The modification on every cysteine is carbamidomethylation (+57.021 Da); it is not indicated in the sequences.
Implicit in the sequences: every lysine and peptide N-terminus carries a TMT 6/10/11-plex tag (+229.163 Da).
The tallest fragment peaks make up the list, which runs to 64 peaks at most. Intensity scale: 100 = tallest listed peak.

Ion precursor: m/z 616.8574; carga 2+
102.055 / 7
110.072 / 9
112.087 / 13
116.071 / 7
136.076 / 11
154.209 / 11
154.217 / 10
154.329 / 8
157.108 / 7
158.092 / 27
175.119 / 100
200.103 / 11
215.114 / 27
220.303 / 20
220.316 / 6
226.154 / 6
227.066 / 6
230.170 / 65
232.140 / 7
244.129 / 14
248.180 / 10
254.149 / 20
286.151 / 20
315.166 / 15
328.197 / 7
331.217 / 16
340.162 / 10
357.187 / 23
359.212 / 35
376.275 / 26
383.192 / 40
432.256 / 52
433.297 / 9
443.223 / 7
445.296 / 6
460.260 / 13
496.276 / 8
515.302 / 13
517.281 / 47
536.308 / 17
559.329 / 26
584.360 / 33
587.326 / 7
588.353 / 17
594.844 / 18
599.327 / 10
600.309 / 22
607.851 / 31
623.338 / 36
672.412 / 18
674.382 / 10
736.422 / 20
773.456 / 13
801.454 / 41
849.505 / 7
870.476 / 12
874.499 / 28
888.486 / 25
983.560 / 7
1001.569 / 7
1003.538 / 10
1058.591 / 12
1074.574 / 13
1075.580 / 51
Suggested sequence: ETVLESLGR
How sure: very high, 99%
Mods: only the fixed ones
Mass error: +2.2 ppm
Share of listed intensity explained: 49%
Bond coverage: 8 of 8
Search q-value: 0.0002
Precursor neutral mass: 1231.700 Da
Order taken from the database: none
Peaks accounted for:
- Imm-E, 102.06
- Imm-R-NH3, 112.09
- y1-H2O, 157.11
- y1-NH3, 158.09
- y1, 175.12
- y2-NH3, 215.11
- tag ion, 230.17
- y2, 232.14
- y3-NH3, 328.20
- a1, 331.22
- b1, 359.21
- y4, 432.26
- b2, 460.26
- b3, 559.33
- parent-H2O++, 607.85
- b4, 672.41
- y6, 674.38
- y7, 773.46
- b5, 801.45
- b6-H2O, 870.48
- y8, 874.50
- b6, 888.49
- b7-H2O, 983.56
- b7, 1001.57
- b8, 1058.59

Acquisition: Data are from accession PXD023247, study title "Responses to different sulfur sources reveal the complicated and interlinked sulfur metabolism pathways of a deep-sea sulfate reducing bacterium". Taxon: Oceanidesulfovibrio marinus. Recorded for this sample: run type: fraction series; strain: CS1; material: cells. Digestion: trypsin. The instrument in this experiment was Q Exactive Plus; ions were fragmented by HCD.